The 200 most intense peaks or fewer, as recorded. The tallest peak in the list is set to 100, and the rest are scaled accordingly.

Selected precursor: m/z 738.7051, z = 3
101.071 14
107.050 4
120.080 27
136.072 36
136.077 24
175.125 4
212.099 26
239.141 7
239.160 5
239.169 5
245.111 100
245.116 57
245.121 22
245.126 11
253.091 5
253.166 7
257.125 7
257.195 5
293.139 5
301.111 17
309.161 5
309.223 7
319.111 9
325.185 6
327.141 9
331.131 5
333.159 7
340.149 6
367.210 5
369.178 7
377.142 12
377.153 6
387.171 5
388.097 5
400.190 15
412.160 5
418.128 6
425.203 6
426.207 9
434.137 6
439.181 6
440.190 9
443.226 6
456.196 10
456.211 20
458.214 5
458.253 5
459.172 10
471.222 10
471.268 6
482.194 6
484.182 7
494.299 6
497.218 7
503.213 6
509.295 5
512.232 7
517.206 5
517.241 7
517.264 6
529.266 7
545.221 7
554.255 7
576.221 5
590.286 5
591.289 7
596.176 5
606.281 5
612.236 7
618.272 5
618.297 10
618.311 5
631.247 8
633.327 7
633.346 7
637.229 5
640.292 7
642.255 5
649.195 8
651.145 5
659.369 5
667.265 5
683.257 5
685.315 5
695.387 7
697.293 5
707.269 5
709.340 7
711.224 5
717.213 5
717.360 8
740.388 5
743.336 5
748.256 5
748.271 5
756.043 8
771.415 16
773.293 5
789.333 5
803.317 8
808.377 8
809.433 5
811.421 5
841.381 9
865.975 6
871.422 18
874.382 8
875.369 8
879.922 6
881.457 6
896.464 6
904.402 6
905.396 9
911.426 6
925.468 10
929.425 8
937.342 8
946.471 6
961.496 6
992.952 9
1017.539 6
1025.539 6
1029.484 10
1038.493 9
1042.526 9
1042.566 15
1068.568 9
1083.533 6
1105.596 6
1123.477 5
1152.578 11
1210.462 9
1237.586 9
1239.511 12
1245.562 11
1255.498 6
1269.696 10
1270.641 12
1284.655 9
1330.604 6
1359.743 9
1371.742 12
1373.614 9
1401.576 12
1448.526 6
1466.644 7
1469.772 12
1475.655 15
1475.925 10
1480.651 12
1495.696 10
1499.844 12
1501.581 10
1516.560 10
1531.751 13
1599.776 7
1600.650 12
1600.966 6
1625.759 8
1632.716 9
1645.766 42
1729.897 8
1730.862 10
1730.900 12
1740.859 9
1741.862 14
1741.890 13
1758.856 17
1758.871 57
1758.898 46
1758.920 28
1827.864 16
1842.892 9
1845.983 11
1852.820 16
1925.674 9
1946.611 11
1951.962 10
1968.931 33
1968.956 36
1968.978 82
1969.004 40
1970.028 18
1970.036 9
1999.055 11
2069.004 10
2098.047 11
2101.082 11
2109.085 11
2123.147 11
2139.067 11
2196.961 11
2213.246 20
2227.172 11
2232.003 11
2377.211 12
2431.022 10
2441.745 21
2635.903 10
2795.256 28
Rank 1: GAGDVAFVKHSTVFDNLPNPE (high, 99%)
Precursor error: +8.2 ppm; Share of listed intensity explained: 24%; Bond coverage: 11 of 20; Protein match: Serotransferrin (TF, Q29443); Neutral mass: 2213.093 Da
Annotated peaks: 101.071 a2+; 120.080 Imm-F; 245.111 y2+; 301.111 b4+; 309.161 int(PNP); 325.185 int(NLP); 377.142 int(FDN); 400.190 b5+; 439.181 y4-NH3+; 443.226 a6+; 456.211 y4+; 471.222 b6+; 618.297 b7+; 685.315 y12++; 717.360 b8+; 740.388 y13-H2O++; 871.422 b17-NH3++; 879.922 b17++; 1025.539 b20-NH3++; 1152.578 b12-H2O+; 1269.696 b13+; 1480.651 y13-NH3+; 1531.751 b15+; 1645.766 b16+; 1730.900 a17+; 1740.859 b17-H2O+; 1741.862 b17-NH3+; 1741.890 b17-H2O+ 13C; 1758.871 b17+; 1951.962 b19-H2O+; 1970.036 b19+; 2069.004 y19-NH3+; 2139.067 y20-H2O+

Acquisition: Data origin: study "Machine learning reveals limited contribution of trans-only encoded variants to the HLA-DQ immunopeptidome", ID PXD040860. This sample is of Homo sapiens origin. Recorded for this sample: run type: fraction series; strain: IHW09061; material: HLA-homozygous B lymphoblastoid cells; medium: RPMI with 15% fetal bovine serum and sodium pyruvate; extract: HLA-DQ-bound peptides (SPVL3 antibody affinity eluate); fraction: RP-HPLC fraction 22. Digestion: none; peptides measured without protease treatment. What were the spectra measured on? TripleTOF 5600.